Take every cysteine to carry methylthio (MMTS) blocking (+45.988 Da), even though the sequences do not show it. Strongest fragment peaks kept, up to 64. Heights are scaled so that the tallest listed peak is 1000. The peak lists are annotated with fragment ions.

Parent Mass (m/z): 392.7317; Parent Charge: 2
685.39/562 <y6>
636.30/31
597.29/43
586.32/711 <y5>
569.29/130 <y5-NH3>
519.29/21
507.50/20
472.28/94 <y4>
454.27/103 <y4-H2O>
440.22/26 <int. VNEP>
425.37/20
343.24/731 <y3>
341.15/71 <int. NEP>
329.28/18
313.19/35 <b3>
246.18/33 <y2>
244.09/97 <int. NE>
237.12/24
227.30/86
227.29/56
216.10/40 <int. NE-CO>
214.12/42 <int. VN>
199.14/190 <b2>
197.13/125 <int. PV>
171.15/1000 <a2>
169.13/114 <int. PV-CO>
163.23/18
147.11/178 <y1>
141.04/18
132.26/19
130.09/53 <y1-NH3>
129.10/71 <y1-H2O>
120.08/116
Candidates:
  VVNEPVK	secure, 99%
Modified residues: none
Elemental formula: C35H61N9O11
Monoisotopic mass: 783.4491 Da
Precursor mass error: -0.3 ppm
Cleavages seen: 6 of 6
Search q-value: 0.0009
Observed mass: 783.449 Da
Order not shown by the fragments: none

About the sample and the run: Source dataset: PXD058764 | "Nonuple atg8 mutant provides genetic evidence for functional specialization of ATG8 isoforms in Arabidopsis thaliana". The sample was taken from Arabidopsis thaliana. Sample conditions: strain: Col-0; material: seedlings, 7-day-old; extract: streptavidin pull-down of biotinylated proteins, on-bead trypsin digest. Digest: trypsin. Which instrument and fragmentation? Orbitrap Exploris 480 and HCD.